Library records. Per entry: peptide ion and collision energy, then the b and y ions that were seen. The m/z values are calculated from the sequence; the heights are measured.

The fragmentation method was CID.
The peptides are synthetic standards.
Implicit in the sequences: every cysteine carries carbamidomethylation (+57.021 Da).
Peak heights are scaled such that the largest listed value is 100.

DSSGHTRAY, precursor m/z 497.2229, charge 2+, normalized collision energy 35
[182.081, 6] = y1+
[253.118, 6] = y2+
[324.167, 30] = y5++
[352.677, 21] = y6++
[371.167, 24] = b7++
[396.193, 70] = y7++
[406.686, 45] = b8++
[409.219, 18] = y3+
[439.709, 100] = y8++
[484.179, 24] = b5+
[510.267, 48] = y4+
[585.226, 6] = b6+
[647.326, 15] = y5+
[704.347, 24] = y6+
[741.327, 9] = b7+
[791.379, 12] = y7+
[812.365, 6] = b8+

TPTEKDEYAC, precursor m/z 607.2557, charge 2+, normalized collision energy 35
[179.048, 18] = y1+
[199.108, 11] = b2+
[250.086, 23] = y2+
[300.155, 2] = b3+
[336.664, 2] = b6++
[401.185, 3] = b7++
[413.149, 11] = y3+
[429.198, 6] = b4+
[457.682, 4] = y7++
[482.717, 8] = b8++
[508.205, 22] = y8++
[518.235, 22] = b9++
[542.192, 13] = y4+
[556.732, 41] = y9++
[557.293, 40] = b5+
[657.218, 6] = y5+
[672.320, 6] = b6+
[785.313, 30] = y6+
[801.362, 21] = b7+
[914.356, 6] = y7+
[964.426, 41] = b8+
[1015.404, 22] = y8+
[1035.463, 100] = b9+

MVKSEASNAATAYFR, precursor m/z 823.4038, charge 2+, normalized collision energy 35
[322.187, 3] = y2+
[359.211, 13] = b3+
[367.181, 3] = b7++
[400.208, 3] = y7++
[446.243, 10] = b4+
[457.230, 10] = y8++
[459.721, 3] = b9++
[485.251, 19] = y3+
[495.240, 3] = b10++
[500.746, 3] = y9++
[536.265, 13] = y10++
[545.763, 6] = b11++
[556.288, 23] = y4+
[575.286, 19] = b5+
[581.282, 6] = b12++
[600.786, 10] = y11++
[646.323, 23] = b6+
[657.336, 35] = y5+
[662.814, 6] = b13++
[708.349, 100] = y13++
[728.373, 39] = y6+
[733.355, 23] = b7+
[736.348, 23] = b14++
[757.884, 13] = y14++
[799.410, 39] = y7+
[847.398, 23] = b8+
[913.453, 26] = y8+
[918.435, 23] = b9+
[989.472, 19] = b10+
[1000.485, 52] = y9+
[1071.522, 55] = y10+
[1090.520, 16] = b11+
[1161.557, 16] = b12+
[1200.564, 35] = y11+
[1287.596, 90] = y12+
[1324.620, 6] = b13+
[1415.691, 6] = y13+
[1471.689, 6] = b14+

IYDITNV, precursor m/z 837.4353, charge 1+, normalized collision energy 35
[277.155, 5] = b2+
[333.177, 13] = y3+
[392.182, 69] = b3+
[446.261, 10] = y4+
[505.266, 39] = b4+
[561.288, 33] = y5+
[606.313, 54] = b5+
[720.356, 100] = b6+
[724.351, 5] = y6+

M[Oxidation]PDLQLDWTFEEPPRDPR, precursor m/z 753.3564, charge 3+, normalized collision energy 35
[272.172, 28] = y2+
[473.206, 2] = b4+
[601.265, 2] = b5+
[622.307, 2] = y10++
[714.349, 2] = b6+
[715.347, 3] = y11++
[737.405, 2] = y6+
[829.376, 4] = b7+
[893.431, 3] = y14++
[936.435, 2] = b15++
[949.973, 1] = y15++
[993.949, 100] = b16++
[995.490, 43] = y8+
[1007.487, 3] = y16++
[1015.455, 1] = b8+
[1521.657, 3] = b12+

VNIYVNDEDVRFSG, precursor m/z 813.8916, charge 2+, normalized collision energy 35
[310.140, 7] = y3+
[327.203, 14] = b3+
[462.707, 7] = y8++
[466.241, 67] = y4+
[490.266, 18] = b4+
[565.309, 32] = y5+
[569.262, 2] = y10++
[589.334, 21] = b5+
[650.794, 6] = y11++
[659.325, 29] = b11++
[680.336, 19] = y6+
[703.377, 9] = b6+
[707.336, 23] = y12++
[732.859, 36] = b12++
[764.357, 4] = y13++
[776.376, 43] = b13++
[818.404, 1] = b7+
[924.406, 22] = y8+
[947.447, 7] = b8+
[1038.449, 100] = y9+
[1062.474, 14] = b9+
[1137.517, 58] = y10+
[1161.542, 31] = b10+
[1300.580, 54] = y11+
[1317.643, 25] = b11+
[1413.664, 10] = y12+

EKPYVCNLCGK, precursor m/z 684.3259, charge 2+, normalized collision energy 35
[364.165, 4] = y3+
[518.261, 2] = b4+
[555.757, 60] = y9++
[591.292, 4] = y5+
[617.329, 4] = b5+
[619.805, 9] = y10++
[751.323, 14] = y6+
[850.391, 9] = y7+
[1013.454, 4] = y8+
[1110.507, 100] = y9+

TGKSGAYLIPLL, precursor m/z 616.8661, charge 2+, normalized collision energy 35
[245.186, 2] = y2+
[287.171, 1] = b3+
[342.239, 50] = y3+
[455.323, 7] = y4+
[494.777, 8] = b10++
[502.262, 4] = b6+
[537.832, 10] = y10++
[551.319, 18] = b11++
[566.342, 4] = y11++
[568.407, 3] = y5+
[665.325, 4] = b7+
[731.470, 3] = y6+
[778.409, 9] = b8+
[802.507, 5] = y7+
[859.529, 5] = y8+
[891.493, 100] = b9+
[946.561, 2] = y9+
[988.546, 2] = b10+
[1101.630, 2] = b11+

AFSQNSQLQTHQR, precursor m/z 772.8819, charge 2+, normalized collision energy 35
[303.178, 21] = y2+
[306.145, 2] = b3+
[434.203, 2] = b4+
[440.236, 37] = y3+
[455.746, 1] = y7++
[499.262, 4] = y8++
[541.284, 74] = y4+
[548.246, 12] = b5+
[556.284, 12] = y9++
[620.313, 12] = y10++
[635.278, 6] = b6+
[663.829, 100] = y11++
[669.343, 79] = y5+
[737.363, 18] = y12++
[763.337, 76] = b7+
[782.427, 49] = y6+
[876.421, 10] = b8+
[910.485, 27] = y7+
[997.517, 49] = y8+
[1004.480, 5] = b9+
[1105.527, 8] = b10+
[1111.560, 39] = y9+
[1239.619, 6] = y10+
[1242.586, 27] = b11+
[1326.651, 11] = y11+
[1370.645, 18] = b12+

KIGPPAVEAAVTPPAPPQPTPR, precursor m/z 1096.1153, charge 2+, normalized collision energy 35
[470.272, 2] = y4+
[564.350, 2] = b6+
[663.419, 4] = b7+
[695.383, 2] = y6+
[764.910, 2] = y15++
[792.461, 41] = b8+
[863.473, 5] = y8+
[934.536, 6] = b10+
[947.015, 16] = y19++
[960.526, 6] = y9+
[975.526, 1] = y20++
[1032.068, 6] = y21++
[1033.604, 16] = b11+
[1057.579, 100] = y10+
[1134.652, 28] = b12+
[1158.627, 42] = y11+
[1257.695, 17] = y12+
[1328.757, 15] = b14+
[1399.769, 28] = y14+
[1528.812, 16] = y15+
[1627.880, 5] = y16+
[1721.958, 1] = b18+
[1795.970, 3] = y18+

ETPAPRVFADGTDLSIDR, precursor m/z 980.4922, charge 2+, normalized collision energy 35
[490.262, 2] = y4+
[496.240, 1] = b5+
[603.346, 50] = y5+
[652.341, 2] = b6+
[679.323, 1] = b13++
[718.373, 3] = y6+
[735.865, 1] = b14++
[751.410, 1] = b7+
[779.381, 1] = b15++
[781.402, 4] = y14++
[816.921, 2] = y15++
[819.421, 3] = y7+
[835.923, 4] = b16++
[865.447, 9] = y16++
[876.442, 100] = y8+
[898.478, 7] = b8+
[915.971, 72] = y17++
[969.515, 4] = b9+
[991.469, 6] = y9+
[1062.506, 4] = y10+
[1084.542, 70] = b10+
[1209.575, 5] = y11+
[1242.611, 2] = b12+
[1308.643, 3] = y12+
[1357.638, 36] = b13+
[1464.744, 6] = y13+
[1470.722, 3] = b14+
[1670.838, 2] = b16+
[1785.865, 18] = b17+

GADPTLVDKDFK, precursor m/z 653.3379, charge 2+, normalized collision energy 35
[244.093, 2] = b3+
[294.181, 50] = y2+
[409.208, 6] = y3+
[442.193, 2] = b5+
[506.751, 2] = b10++
[531.795, 100] = y9++
[537.303, 20] = y4+
[555.277, 8] = b6+
[580.285, 3] = b11++
[589.309, 15] = y10++
[624.827, 2] = y11++
[751.398, 18] = y6+
[769.373, 26] = b8+
[864.483, 8] = y7+
[897.468, 1] = b9+
[965.530, 3] = y8+
[1012.495, 63] = b10+
[1062.583, 10] = y9+
[1159.563, 6] = b11+
[1177.610, 2] = y10+

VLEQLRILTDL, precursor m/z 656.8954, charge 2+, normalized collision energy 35
[213.160, 3] = b2+
[247.129, 11] = y2+
[342.202, 2] = b3+
[348.177, 28] = y3+
[426.769, 2] = b7++
[461.261, 8] = y4+
[470.261, 4] = b4+
[483.311, 17] = b8++
[486.298, 2] = y8++
[533.835, 15] = b9++
[550.819, 6] = y9++
[574.345, 15] = y5+
[583.345, 22] = b5+
[591.348, 66] = b10++
[607.361, 7] = y10++
[730.446, 17] = y6+
[739.446, 21] = b6+
[843.530, 8] = y7+
[852.530, 21] = b7+
[965.614, 100] = b8+
[971.588, 7] = y8+
[1066.662, 30] = b9+
[1100.631, 11] = y9+
[1181.689, 6] = b10+

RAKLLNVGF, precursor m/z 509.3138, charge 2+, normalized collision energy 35
[166.086, 15] = y1+
[223.108, 16] = y2+
[228.146, 16] = b2+
[322.176, 16] = y3+
[348.729, 7] = b6++
[356.240, 18] = b3+
[395.745, 5] = y7++
[398.264, 100] = b7++
[426.774, 35] = b8++
[436.219, 53] = y4+
[469.325, 19] = b4+
[549.303, 5] = y5+
[582.409, 45] = b5+
[662.387, 1] = y6+
[696.452, 54] = b6+
[790.482, 3] = y7+
[795.520, 16] = b7+
[852.541, 8] = b8+
[861.519, 3] = y8+